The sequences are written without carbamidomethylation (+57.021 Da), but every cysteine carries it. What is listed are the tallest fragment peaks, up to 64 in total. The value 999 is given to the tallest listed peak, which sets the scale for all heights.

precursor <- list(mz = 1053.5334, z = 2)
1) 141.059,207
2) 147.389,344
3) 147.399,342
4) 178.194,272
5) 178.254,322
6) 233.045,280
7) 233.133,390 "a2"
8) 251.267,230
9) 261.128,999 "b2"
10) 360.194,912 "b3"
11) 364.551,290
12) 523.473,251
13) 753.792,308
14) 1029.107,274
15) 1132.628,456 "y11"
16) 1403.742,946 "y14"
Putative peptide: M[+15.9949]LVDDIGDVTVTNDGATILK
Certainty: 60%
Runners-up: none found
Precursor neutral mass: 2105.052 Da

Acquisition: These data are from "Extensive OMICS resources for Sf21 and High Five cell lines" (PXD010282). Species listed for the study: Spodoptera frugiperda and Trichoplusia ni. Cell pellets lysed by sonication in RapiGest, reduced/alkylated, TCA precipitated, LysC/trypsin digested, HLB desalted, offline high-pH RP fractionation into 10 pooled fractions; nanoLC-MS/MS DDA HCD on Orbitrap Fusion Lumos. Sample details: strain: High Five; material: cells; extract: tryptic peptides, high pH reversed-phase prefractionated; method: MaxQuant Andromeda peak list, HCD FTMS. Peptides were generated by digestion with trypsin. Note that fragments of known charge are reported as if singly charged.